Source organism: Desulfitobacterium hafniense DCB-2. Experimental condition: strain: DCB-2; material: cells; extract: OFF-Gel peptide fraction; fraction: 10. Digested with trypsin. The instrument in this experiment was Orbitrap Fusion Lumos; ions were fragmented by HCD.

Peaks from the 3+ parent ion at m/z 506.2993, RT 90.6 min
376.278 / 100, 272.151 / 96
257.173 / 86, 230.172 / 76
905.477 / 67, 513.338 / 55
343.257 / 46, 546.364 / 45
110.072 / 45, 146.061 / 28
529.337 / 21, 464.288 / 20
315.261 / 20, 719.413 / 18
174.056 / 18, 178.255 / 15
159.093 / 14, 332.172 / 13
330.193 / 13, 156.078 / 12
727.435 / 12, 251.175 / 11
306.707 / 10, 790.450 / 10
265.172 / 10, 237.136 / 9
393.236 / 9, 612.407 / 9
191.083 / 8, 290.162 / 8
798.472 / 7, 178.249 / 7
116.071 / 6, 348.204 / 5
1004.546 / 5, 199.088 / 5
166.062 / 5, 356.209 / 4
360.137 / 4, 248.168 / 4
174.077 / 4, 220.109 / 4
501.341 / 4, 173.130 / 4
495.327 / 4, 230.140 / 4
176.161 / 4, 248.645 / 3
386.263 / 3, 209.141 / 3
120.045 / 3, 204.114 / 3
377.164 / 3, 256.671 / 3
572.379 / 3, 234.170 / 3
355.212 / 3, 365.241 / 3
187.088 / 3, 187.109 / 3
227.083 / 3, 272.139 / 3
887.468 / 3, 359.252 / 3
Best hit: (+229.16)-IWW(+3.99)ADVHK(+229.16)
Assignment confidence: 90%
Could also be: none close
Calculated monoisotopic mass: 1515.8604 Da; Share of listed intensity explained: 61%; Backbone bonds with an ion: 7 of 7; Residues whose order the peaks leave open: none
Peak identities: [(376.278, "y1"), (257.173, "y2++"), (230.172, "intact tag"), (905.477, "b5"), (513.338, "y2"), (343.257, "b1"), (110.072, "immonium H"), (529.337, "b2"), (315.261, "a1"), (719.413, "b3"), (159.093, "immonium W"), (727.435, "y4"), (306.707, "y3++"), (790.450, "b4"), (237.136, "internal VH"), (612.407, "y3"), (798.472, "y5"), (1004.546, "b6"), (501.341, "a2"), (495.327, "y2-H2O"), (209.141, "internal VH-CO"), (377.164, "internal WW(+3.99)"), (355.212, "y4-H2O++"), (887.468, "b5-H2O"), (359.252, "y1-NH3")]